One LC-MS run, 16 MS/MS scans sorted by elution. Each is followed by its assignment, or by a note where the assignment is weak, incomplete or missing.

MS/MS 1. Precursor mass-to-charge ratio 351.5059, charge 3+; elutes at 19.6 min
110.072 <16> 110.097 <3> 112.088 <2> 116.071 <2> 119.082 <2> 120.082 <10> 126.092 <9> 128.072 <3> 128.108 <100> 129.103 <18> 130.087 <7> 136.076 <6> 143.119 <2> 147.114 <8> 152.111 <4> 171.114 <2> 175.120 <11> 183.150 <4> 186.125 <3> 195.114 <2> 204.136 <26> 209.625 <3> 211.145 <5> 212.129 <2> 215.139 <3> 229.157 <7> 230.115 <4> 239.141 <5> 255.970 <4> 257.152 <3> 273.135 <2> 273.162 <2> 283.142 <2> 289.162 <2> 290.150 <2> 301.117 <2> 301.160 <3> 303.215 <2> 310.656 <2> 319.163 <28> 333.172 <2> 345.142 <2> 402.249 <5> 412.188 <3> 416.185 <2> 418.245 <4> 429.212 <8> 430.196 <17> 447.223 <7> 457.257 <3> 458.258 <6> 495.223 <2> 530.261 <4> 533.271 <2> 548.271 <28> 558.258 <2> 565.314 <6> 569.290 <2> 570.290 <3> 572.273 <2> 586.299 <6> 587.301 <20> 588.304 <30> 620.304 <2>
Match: not identified

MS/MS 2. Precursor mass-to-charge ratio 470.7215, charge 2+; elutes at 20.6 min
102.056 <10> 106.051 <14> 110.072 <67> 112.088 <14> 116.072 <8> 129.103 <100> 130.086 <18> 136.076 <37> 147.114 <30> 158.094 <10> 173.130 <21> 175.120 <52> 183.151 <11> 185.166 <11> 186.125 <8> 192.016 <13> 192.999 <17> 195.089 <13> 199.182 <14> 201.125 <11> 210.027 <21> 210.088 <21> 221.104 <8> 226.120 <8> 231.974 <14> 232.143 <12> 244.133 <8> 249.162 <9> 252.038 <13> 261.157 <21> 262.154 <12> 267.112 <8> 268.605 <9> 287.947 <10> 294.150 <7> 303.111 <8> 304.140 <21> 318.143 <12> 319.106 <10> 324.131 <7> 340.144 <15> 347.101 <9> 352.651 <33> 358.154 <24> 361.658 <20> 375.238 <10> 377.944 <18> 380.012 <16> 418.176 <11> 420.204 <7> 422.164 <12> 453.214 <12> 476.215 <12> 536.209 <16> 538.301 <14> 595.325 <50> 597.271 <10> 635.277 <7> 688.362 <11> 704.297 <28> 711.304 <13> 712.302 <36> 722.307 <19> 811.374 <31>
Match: M(ox)HHNVSIS (confidence 65%)
Fragment annotation: {"106.051": "y(1)", "110.072": "imm. H", "201.125": "y(2)-H2O", "221.104": "b(2)-CH4SO", "268.605": "b(4) 2+", "318.143": "b(5) 2+", "352.651": "b(6)-H2O 2+", "361.658": "b(6) 2+", "422.164": "b(3)", "536.209": "b(4)", "635.277": "b(5)", "704.297": "b(6)-H2O", "722.307": "b(6)"}

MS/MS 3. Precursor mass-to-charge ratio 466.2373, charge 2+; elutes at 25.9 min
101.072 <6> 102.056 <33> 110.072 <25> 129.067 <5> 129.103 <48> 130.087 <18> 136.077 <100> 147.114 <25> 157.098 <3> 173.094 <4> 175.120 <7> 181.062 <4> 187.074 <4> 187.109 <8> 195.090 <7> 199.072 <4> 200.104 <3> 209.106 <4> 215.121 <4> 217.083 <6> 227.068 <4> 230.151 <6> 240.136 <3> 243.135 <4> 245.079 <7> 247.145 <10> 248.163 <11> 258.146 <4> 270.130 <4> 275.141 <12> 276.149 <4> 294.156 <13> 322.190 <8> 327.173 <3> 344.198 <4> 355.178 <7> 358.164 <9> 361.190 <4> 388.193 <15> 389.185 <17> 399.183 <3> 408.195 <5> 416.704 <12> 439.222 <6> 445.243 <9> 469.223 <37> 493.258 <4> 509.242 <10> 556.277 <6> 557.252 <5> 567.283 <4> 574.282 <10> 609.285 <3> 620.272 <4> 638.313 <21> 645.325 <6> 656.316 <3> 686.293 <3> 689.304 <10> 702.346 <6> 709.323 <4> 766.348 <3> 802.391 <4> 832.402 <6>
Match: unidentified

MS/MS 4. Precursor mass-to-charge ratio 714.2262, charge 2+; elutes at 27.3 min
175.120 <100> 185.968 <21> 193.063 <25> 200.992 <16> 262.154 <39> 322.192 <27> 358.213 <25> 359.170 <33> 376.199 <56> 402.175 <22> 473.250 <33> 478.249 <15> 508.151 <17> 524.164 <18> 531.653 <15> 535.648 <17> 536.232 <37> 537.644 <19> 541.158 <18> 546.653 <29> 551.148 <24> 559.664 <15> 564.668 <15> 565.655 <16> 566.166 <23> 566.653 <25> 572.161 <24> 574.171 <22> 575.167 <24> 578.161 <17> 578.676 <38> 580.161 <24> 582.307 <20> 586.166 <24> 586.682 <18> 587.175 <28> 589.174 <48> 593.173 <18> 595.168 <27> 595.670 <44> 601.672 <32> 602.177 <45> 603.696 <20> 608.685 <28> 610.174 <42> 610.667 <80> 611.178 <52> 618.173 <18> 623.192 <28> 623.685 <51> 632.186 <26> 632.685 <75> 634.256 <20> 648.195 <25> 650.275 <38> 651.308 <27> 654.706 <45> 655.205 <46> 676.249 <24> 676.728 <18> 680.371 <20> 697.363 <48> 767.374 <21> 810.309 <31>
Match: unidentified

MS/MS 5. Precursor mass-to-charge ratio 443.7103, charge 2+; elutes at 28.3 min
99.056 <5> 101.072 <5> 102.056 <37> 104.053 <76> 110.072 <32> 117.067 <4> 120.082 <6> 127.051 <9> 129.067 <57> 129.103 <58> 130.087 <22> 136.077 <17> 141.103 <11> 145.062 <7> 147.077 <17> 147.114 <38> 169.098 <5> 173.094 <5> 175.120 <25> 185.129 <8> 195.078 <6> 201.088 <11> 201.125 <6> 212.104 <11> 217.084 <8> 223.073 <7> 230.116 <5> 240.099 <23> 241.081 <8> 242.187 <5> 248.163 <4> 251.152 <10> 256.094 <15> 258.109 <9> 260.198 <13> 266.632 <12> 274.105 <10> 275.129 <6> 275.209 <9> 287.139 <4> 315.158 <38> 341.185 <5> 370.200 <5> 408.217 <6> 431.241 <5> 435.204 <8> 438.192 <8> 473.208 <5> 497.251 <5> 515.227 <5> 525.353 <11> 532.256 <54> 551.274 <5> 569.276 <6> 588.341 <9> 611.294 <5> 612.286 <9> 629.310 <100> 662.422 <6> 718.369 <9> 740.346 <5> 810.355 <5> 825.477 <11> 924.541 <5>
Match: EQPPMER (confidence 60%)
Fragment annotation: {"101.072": "imm. Q", "102.056": "a(1)", "104.053": "imm. M", "175.120": "y(1)", "230.116": "a(2)", "240.099": "b(2)-H2O", "241.081": "b(2)-NH3", "258.109": "b(2)", "266.632": "y(4) 2+", "287.139": "y(2)-NH3", "315.158": "y(5) 2+", "435.204": "y(3)", "515.227": "y(4)-NH3", "532.256": "y(4)", "611.294": "y(5)-H2O", "612.286": "y(5)-NH3", "629.310": "y(5)", "740.346": "y(6)-NH3"}

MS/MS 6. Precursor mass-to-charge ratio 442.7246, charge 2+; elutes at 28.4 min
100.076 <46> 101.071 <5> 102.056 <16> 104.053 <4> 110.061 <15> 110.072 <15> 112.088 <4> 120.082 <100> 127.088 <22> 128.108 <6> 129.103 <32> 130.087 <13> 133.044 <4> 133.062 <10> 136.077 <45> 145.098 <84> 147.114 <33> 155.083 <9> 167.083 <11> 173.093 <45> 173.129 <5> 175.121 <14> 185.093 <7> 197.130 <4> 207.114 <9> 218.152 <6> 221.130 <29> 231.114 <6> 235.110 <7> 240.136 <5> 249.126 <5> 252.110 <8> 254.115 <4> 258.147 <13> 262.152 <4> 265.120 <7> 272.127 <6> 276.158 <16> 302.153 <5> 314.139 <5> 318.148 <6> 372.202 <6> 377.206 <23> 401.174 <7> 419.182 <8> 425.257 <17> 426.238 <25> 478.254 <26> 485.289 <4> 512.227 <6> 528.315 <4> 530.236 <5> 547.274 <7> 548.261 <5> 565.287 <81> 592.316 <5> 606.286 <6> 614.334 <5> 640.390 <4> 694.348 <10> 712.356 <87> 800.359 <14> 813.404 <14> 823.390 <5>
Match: ATFSTTEK (confidence 99%)
Explained intensity: 64%
Cleavages seen: 7 of 7
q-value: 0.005
Fragment annotation: {"102.056": "imm. E", "120.082": "imm. F", "129.103": "y(1)-H2O", "130.087": "y(1)-NH3", "145.098": "a(2)", "147.114": "y(1)", "155.083": "b(2)-H2O", "173.093": "b(2)", "207.114": "internal FS-CO", "221.130": "internal TF-CO", "231.114": "internal TF-H2O", "235.110": "internal FS", "249.126": "internal TF", "258.147": "y(2)-H2O", "276.158": "y(2)", "302.153": "b(3)-H2O", "377.206": "y(3)", "419.182": "internal STTE", "478.254": "y(4)", "547.274": "y(5)-H2O", "548.261": "y(5)-NH3", "565.287": "y(5)", "694.348": "y(6)-H2O", "712.356": "y(6)", "813.404": "y(7)"}

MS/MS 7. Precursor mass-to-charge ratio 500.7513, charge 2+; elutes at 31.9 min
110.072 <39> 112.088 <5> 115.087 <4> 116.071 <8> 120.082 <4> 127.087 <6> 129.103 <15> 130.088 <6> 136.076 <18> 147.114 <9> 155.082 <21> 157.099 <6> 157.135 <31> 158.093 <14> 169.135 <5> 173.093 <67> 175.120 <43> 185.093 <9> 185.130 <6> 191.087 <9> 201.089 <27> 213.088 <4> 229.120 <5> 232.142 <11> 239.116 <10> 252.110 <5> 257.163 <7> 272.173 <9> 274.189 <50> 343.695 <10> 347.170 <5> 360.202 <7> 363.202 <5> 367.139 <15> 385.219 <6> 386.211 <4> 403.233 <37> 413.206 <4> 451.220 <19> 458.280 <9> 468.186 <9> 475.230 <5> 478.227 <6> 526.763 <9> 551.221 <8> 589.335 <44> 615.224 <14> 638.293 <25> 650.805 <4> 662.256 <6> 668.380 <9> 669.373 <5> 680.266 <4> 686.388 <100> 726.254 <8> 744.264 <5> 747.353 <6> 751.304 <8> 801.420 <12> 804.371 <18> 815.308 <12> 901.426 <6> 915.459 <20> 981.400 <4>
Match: VPGC(cam)EPVSR (confidence 80%)
Fragment annotation: {"112.088": "imm. R-NH3", "158.093": "y(1)-NH3", "169.135": "a(2)", "175.120": "y(1)", "451.220": "y(8) 2+", "458.280": "y(4)", "747.353": "y(6)", "804.371": "y(7)", "901.426": "y(8)"}

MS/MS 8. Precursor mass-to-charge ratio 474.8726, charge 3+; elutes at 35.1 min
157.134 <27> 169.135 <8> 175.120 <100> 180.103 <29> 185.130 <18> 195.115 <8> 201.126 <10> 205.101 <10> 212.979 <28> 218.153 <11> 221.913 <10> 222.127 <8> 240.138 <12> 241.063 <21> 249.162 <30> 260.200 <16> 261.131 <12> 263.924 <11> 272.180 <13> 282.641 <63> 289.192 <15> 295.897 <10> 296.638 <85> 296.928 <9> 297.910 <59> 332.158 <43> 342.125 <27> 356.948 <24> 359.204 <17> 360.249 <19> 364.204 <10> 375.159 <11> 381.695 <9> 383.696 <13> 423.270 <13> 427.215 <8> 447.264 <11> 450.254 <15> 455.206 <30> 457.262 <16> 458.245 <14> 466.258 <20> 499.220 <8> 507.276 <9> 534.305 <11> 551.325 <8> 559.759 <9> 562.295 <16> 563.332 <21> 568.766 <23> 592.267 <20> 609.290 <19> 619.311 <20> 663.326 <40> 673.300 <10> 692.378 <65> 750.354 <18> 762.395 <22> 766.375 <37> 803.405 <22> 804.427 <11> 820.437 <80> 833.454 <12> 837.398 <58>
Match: none found

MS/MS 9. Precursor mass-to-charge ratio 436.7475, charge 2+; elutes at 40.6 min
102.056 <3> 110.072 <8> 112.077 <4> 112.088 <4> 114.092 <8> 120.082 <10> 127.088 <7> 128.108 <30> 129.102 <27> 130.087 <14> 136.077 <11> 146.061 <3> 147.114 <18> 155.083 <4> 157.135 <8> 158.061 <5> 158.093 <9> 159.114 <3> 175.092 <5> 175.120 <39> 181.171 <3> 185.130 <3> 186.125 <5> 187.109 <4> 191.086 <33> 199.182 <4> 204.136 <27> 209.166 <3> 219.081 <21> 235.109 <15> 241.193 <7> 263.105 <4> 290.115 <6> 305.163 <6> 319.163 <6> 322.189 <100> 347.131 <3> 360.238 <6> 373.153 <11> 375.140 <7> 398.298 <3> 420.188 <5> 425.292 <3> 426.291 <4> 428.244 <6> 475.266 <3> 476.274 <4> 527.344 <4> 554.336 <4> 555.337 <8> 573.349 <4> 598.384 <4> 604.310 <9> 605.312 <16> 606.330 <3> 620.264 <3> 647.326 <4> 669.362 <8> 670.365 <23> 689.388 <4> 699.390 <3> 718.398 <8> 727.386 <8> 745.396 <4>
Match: KPAVSADGK (confidence 60%)
Fragment annotation: {"129.102": "y(1)-H2O", "130.087": "y(1)-NH3", "147.114": "y(1)", "186.125": "y(2)-H2O", "187.109": "y(2)-NH3", "204.136": "y(2)", "319.163": "y(3)", "554.336": "b(6)", "669.362": "b(7)"}

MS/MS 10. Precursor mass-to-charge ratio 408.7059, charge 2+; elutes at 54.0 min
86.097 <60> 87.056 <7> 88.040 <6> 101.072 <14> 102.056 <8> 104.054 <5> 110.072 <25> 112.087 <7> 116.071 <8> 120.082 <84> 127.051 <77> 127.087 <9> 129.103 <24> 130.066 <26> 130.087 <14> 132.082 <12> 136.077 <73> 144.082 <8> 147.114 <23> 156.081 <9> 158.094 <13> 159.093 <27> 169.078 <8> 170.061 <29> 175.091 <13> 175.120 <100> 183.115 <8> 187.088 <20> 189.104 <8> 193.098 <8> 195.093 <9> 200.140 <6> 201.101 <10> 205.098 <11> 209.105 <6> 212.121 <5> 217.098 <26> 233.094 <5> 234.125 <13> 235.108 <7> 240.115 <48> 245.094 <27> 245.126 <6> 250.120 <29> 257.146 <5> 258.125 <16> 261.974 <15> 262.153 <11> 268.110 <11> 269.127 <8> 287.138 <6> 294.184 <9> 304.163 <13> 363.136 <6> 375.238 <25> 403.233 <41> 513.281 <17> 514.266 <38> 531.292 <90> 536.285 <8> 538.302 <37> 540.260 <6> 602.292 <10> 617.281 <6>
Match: unknown

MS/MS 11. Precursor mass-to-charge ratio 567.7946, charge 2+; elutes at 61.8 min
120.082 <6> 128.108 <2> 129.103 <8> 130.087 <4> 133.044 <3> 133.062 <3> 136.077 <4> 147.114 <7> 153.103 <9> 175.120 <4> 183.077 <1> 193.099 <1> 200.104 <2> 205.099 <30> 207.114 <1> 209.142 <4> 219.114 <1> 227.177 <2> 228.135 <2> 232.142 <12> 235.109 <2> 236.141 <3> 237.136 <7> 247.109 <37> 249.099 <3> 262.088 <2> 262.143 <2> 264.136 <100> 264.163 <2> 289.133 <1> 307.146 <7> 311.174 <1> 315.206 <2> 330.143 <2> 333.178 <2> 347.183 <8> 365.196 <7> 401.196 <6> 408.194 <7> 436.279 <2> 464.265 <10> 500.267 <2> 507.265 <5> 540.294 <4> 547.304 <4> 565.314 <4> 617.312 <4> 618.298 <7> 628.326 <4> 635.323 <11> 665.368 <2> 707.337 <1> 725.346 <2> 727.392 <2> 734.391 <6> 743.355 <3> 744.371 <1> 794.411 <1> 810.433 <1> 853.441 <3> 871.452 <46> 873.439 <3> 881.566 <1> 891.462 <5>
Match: unidentified

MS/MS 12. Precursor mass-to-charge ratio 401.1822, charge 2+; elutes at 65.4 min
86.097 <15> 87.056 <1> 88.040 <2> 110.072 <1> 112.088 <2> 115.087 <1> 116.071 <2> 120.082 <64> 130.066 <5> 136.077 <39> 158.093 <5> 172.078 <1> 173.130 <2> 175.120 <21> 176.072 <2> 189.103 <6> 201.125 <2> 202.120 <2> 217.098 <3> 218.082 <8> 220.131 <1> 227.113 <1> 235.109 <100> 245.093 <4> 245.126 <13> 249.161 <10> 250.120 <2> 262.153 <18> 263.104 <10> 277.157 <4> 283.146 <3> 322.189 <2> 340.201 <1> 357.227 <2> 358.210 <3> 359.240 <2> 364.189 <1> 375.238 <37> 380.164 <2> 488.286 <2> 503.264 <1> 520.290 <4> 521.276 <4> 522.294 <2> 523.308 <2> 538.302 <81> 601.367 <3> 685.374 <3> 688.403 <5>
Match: none found

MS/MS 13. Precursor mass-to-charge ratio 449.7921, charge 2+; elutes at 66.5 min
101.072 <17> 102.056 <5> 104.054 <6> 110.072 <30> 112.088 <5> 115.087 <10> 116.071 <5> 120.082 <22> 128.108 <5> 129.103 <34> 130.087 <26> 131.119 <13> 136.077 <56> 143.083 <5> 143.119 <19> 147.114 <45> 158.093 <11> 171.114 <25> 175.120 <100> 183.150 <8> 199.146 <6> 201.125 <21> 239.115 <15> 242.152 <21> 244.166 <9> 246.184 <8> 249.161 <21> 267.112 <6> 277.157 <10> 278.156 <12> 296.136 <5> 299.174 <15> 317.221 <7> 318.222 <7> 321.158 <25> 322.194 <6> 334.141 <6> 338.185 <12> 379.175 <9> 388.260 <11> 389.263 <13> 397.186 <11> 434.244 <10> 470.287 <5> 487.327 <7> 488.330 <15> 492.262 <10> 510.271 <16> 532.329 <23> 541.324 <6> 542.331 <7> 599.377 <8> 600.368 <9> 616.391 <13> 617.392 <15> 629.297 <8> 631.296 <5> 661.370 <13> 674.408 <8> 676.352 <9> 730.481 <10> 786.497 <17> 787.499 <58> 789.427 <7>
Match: unknown

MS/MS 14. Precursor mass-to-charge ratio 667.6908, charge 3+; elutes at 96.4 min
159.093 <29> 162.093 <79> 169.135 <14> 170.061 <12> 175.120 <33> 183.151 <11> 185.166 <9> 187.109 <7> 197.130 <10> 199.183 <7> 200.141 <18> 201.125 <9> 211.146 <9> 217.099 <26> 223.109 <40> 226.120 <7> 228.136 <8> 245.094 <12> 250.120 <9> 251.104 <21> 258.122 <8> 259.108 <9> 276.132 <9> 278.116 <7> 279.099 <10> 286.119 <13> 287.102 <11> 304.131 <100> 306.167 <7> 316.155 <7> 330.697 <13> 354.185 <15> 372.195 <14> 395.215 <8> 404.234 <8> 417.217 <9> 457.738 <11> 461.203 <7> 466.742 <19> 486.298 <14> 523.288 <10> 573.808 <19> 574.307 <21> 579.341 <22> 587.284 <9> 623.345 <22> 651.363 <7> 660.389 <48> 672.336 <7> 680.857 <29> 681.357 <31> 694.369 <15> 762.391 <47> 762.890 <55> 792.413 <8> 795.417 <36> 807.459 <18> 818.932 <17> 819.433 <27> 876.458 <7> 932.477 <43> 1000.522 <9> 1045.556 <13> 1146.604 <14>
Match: no reliable match

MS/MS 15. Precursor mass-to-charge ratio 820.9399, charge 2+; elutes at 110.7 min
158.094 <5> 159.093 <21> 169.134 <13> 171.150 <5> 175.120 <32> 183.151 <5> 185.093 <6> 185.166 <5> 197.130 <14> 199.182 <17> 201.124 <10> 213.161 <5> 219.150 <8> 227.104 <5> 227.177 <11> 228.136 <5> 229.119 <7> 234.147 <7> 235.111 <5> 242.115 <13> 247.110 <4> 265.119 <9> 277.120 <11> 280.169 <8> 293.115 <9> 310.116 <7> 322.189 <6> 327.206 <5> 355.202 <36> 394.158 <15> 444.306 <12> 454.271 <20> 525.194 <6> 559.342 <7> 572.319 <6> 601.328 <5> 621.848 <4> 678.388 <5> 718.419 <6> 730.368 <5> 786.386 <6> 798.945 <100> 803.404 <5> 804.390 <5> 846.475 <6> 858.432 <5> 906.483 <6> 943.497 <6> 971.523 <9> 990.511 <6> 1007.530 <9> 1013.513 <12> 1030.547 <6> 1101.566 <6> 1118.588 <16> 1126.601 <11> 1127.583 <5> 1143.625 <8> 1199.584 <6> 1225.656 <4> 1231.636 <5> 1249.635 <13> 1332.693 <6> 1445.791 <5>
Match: unknown

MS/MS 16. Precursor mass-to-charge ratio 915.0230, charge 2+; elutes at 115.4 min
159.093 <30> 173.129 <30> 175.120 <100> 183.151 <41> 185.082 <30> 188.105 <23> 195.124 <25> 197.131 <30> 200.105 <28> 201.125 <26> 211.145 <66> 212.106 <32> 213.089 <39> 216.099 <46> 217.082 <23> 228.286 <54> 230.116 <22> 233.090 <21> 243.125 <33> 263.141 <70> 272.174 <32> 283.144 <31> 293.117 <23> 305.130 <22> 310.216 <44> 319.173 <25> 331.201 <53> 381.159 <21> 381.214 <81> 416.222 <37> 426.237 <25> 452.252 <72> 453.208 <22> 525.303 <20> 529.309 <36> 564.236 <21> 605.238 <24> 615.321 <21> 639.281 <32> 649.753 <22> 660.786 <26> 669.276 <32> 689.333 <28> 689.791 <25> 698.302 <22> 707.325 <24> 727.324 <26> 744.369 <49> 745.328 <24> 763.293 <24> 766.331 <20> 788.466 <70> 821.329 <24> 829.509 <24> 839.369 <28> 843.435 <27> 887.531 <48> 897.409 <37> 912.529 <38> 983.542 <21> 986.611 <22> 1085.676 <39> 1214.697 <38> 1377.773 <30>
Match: (pyro)-QAVVAYEVVVGVASVVTR (confidence 80%)
Fragment annotation: {"175.120": "y(1)", "381.214": "b(4)", "452.252": "b(5)", "615.321": "b(6)", "727.324": "b(7)-NH3", "744.369": "b(7)", "788.466": "y(8)", "843.435": "b(8)", "887.531": "y(9)", "986.611": "y(10)", "1085.676": "y(11)", "1214.697": "y(12)", "1377.773": "y(13)"}

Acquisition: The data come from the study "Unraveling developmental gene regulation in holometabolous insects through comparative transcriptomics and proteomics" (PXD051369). The material is from Bombyx mori. Conditions of this sample: material: whole animal; time: egg, freshly laid (white); stage: egg. The proteins were cleaved with trypsin. Which instrument and fragmentation? Orbitrap Exploris 480 and HCD.